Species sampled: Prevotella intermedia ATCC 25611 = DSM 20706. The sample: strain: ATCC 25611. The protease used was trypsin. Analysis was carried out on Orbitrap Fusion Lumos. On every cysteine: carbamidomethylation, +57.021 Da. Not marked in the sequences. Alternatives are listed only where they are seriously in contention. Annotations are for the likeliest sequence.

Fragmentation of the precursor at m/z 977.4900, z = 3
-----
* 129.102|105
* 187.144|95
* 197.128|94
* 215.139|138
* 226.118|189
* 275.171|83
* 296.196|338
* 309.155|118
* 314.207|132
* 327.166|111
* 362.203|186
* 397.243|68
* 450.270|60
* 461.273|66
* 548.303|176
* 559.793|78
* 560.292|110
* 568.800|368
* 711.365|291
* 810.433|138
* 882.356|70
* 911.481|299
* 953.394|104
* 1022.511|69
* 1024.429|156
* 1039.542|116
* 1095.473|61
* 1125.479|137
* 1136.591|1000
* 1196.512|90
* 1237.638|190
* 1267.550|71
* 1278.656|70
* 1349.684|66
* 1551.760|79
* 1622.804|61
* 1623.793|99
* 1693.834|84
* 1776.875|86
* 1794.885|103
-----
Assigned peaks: 129.10 (y1-H2O) | 187.14 (a2) | 197.13 (b2-H2O) | 215.14 (b2) | 226.12 (internal-PQ) | 275.17 (y3) | 296.20 (b3-H2O) | 309.16 (internal-TPQ-H2O) | 314.21 (b3) | 327.17 (internal-TPQ) | 362.20 (y4) | 461.27 (y5) | 548.30 (y6) | 559.79 (y11-H2O++) | 560.29 (y11-NH3++) | 568.80 (y11++) | 711.37 (y7) | 810.43 (y8) | 911.48 (y9) | 1022.51 (y10-NH3) | 1039.54 (y10) | 1136.59 (y11) | 1237.64 (y12) | 1278.66 (b13) | 1551.76 (b16) | 1622.80 (b17) | 1623.79 (b17 13C) | 1693.83 (b18) | 1776.88 (b19-H2O) | 1794.89 (b19)
Rank 1: LTVLTAAGIDHADASDAATPQTVYSVSGAK
Est. probability: 90%
Modifications: none; Monoisotopic mass: 2929.4669 Da; Matched intensity: 85%; Bonds covered: 15 of 29; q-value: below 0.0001; Residues the ladder does not order: L1-T2, L4-D13, A14-D16, G28-K30